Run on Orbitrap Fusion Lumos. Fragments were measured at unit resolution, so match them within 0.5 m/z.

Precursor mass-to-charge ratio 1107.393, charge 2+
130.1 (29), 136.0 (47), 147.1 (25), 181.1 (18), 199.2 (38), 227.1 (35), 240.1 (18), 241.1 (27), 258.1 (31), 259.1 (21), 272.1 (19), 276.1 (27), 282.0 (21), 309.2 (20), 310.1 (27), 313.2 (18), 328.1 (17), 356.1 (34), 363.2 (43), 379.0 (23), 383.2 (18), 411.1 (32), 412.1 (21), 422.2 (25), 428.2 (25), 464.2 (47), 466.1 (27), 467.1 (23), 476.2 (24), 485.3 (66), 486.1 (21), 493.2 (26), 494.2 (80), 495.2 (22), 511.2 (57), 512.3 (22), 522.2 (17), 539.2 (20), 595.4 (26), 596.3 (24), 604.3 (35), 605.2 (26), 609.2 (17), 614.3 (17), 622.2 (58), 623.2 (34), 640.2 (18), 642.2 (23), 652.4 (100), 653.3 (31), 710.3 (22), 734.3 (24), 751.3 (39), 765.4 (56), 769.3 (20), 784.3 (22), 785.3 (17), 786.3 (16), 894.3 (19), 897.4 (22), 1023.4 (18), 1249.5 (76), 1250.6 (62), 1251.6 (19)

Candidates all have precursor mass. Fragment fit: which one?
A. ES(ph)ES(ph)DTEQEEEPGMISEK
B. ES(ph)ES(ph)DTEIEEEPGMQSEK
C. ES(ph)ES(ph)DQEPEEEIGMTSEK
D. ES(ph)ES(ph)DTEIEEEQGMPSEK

Best fit: C
Totals of matched b and y ions: 4 for A, 4 for B, 11 for C and 3 for D.

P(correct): 0.99
Peak identities:
147.1 y1 +K
276.1 y2 +E
363.2 y3 +S
464.2 y4 +T
595.4 y5 +M
652.4 y6 +G
765.4 y7 +I
894.3 y8 +E
1023.4 y9 +E
1249.5 y11 +PE
130.1 y1-NH3
258.1 y2-H2O
199.2 b2-H3PO4
328.1 b3-H3PO4
653.3 y6 M+1
1250.6 y11 M+1